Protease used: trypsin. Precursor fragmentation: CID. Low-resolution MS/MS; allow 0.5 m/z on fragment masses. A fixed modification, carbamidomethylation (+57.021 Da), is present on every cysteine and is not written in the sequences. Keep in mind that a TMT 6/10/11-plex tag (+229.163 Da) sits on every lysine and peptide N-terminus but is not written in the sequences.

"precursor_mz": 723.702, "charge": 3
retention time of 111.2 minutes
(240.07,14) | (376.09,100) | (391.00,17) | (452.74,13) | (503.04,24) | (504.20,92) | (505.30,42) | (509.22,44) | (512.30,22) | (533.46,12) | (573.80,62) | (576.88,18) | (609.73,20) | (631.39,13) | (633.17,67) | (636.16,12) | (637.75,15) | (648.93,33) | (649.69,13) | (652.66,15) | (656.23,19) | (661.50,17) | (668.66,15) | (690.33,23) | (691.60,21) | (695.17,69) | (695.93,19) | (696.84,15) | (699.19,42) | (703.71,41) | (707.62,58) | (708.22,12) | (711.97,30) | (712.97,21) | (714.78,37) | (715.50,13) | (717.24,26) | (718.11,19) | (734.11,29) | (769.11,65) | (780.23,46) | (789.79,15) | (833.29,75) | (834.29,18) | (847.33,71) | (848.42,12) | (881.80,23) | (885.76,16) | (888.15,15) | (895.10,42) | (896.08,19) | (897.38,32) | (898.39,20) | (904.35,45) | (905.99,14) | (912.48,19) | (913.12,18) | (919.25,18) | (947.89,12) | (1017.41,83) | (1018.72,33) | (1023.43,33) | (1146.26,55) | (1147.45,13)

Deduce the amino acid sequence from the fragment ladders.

The 3+ precursor at m/z 723.702 corresponds to a neutral mass of 2168.084 Da.

y ladder as read from the C-terminus, with water plus a proton (19.018) as the base:
y1 376.09: +357.07 = K(+229.16)
y2 504.20: +128.11 = Q
y3 633.17: +128.97 = E
y4 780.23: +147.06 = F
y5 895.10: +114.87 = D
y6 1023.43: +128.33 = Q
Subtract the last y ion from the whole peptide (MH+): 1145.66 = an unassigned stretch

b ladder (N-terminus first), start = proton (1.007):
b? 734.11: +733.10 = a mass that would fit F + K(+229.16), or K(+229.16) + M(+15.99), after taking off the terminal +229.16
b? 847.33: +113.22 = L/I
b? 904.35: +57.02 = G
b? 1017.41: +113.06 = L/I
b? 1146.26: +128.85 = E

So far the sequence reads [733.10]LGLEQDFEQK, with masses in place of the unread parts. Mass does not tell L from I, so L stands for either.

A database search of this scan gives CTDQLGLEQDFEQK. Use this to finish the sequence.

(tmt)-C(cam)TDQ accounts for the 733.10 gap (calc. 733.327).
The whole peptide comes to 2168.083 Da, against 2168.084 measured.

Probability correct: 99%
Annotated peaks: y1 (376.09); y2 (504.20); y2 isotope (505.30); b7++ (509.22); y6++ (512.30); b8++ (573.80); y7++ (576.88); y3 (633.17); b9++ (637.75); b10++ (695.17); b4 (734.11); b11++ (769.11); y4 (780.23); b12++ (833.29); b5 (847.33); b5 isotope (848.42); y5 (895.10); y5 isotope (896.08); b13++ (897.38); b6 (904.35); b7 (1017.41); y6 (1023.43); b8 (1146.26); b8 isotope (1147.45)